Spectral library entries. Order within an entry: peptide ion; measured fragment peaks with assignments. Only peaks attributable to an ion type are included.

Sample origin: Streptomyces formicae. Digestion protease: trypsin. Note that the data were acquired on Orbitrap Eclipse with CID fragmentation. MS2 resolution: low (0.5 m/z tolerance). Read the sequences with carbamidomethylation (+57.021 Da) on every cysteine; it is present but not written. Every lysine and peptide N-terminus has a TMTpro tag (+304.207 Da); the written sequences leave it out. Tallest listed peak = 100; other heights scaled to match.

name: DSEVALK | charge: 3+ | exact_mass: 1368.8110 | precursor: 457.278
(282.7 16) y2(2+)
(318.2 12) y3(2+)
(368.7 8) b4(2+)
(403.7 72) b5(2+)
(451.4 100) y1
(452.3 19) y1 M+1
(564.4 23) y2
(635.4 5) y3
(636.4 7) b3
(637.2 2) b3 M+1
(735.3 12) b4
(806.4 27) b5
(807.4 18) b5 M+1
$$$$
Match probability: 95%

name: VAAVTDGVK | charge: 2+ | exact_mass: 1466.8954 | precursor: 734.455
(376.3 14) a1
(404.3 56) b1
(451.3 53) y1
(452.3 3) y1 M+1
(475.3 17) b2
(546.3 30) b3
(550.4 18) y2
(590.4 9) y3-17
(607.4 100) y3
(608.4 8) y3 M+1
(645.4 47) b4
(705.4 29) y4-17
(706.5 3) y4-17 M+1
(722.5 20) y4
(725.5 34) precursor-18(2+)
(746.5 5) b5
(823.5 40) y5
(824.4 4) y5 M+1
(861.5 97) b6
(862.4 8) b6 M+1
(918.5 19) b7
(922.6 23) y6
(989.5 4) a8
(993.6 21) y7
(1017.6 45) b8
(1018.5 8) b8 M+1
(1046.6 4) y8-18
(1064.6 93) y8
(1065.6 15) y8 M+1
$$$$
Match probability: 99%

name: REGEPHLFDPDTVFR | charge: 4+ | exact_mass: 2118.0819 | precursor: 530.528
(367.7 9) y6(2+)
(375.5 15) b7(3+)
(388.7 13) b4(2+)
(462.9 100) b9(3+)
(505.8 18) b6(2+)
(522.3 8) y4
(523.3 2) y4 M+1
(637.3 2) y5
(672.4 3) y11(2+)
(693.4 7) b9(2+)
(734.5 17) y6
(849.5 4) y7
(996.5 3) y8
$$$$
Match probability: 99%

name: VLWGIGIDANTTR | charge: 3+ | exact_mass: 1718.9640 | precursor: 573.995
(175.1 3) y1
(276.1 9) y2
(376.3 3) a1
(377.2 7) y3
(380.7 19) b4(2+)
(395.7 10) y7(2+)
(404.3 6) b1
(424.3 19) y8(2+)
(437.3 38) b5(2+)
(465.8 76) b6(2+)
(480.8 6) y9(2+)
(491.3 19) y4
(492.3 2) y4 M+1
(509.2 10) y10(2+)
(517.3 13) b2
(522.3 100) b7(2+)
(545.3 22) y5-17
(546.4 4) y5-17 M+1
(562.2 57) y5
(563.1 7) y5 M+1
(602.3 3) y11(2+)
(615.3 19) b9(2+)
(659.3 13) y12(2+) or y6-18
(677.3 87) y6
(678.3 17) y6 M+1
(703.4 18) b3
(704.3 2) b3 M+1
(722.9 19) b11(2+)
(760.5 69) b4
(761.5 14) b4 M+1
(790.3 24) y7
(791.5 4) y7 M+1
(829.4 9) y8-18
(847.4 60) y8
(848.4 19) y8 M+1
(873.5 30) b5
(874.5 10) b5 M+1
(930.6 39) b6
(931.6 11) b6 M+1
$$$$
Match probability: 99%

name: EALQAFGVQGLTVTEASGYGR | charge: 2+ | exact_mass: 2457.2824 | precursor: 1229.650
(434.3 45) b1
(505.3 30) b2
(539.2 13) y5
(590.4 13) a3
(610.3 39) y6
(618.3 60) b3
(619.1 10) b3 M+1
(739.4 10) y7
(746.4 79) b4
(789.6 10) a5
(817.5 81) b5
(818.5 40) b5 M+1
(840.3 56) y8
(939.5 29) y9
(940.4 15) y9 M+1
(964.5 82) b6
(965.6 55) b6 M+1
(1021.6 40) b7
(1040.5 63) y10
(1041.5 44) y10 M+1
(1092.7 12) a8
(1120.7 100) b8
(1121.6 61) b8 M+1
(1210.6 64) y12
(1248.7 36) b9
(1249.7 20) b9 M+1
(1305.7 12) b10
(1321.7 20) y13-17
(1338.7 64) y13
(1418.8 37) b11
(1437.7 24) y14
(1476.8 11) y15-18
(1477.8 14) y15-17
(1494.7 88) y15
(1502.7 13) b12-17
(1641.8 49) y16
(1702.8 9) b14-17
(1712.8 51) y17
(1719.9 10) b14
(1720.8 11) b14 M+1
(1823.9 11) y18-17
(1840.9 18) y18
$$$$
Match probability: 99%

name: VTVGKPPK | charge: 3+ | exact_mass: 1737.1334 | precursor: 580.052
(376.3 3) a1
(404.3 17) b1
(405.2 2) b1 M+1
(451.3 13) y1
(505.3 7) b2
(539.5 6) y4(2+)
(547.4 100) b5(2+)
(568.0 21) y5(2+)
(604.3 6) b3
(605.3 3) b3 M+1
(617.4 8) y6(2+)
(644.5 3) b7(2+)
(645.4 63) y3
(646.4 14) y3 M+1
(661.4 3) b4
(667.9 31) y7(2+)
(1093.8 7) b5
(1094.8 2) b5 M+1
$$$$
Match probability: 99%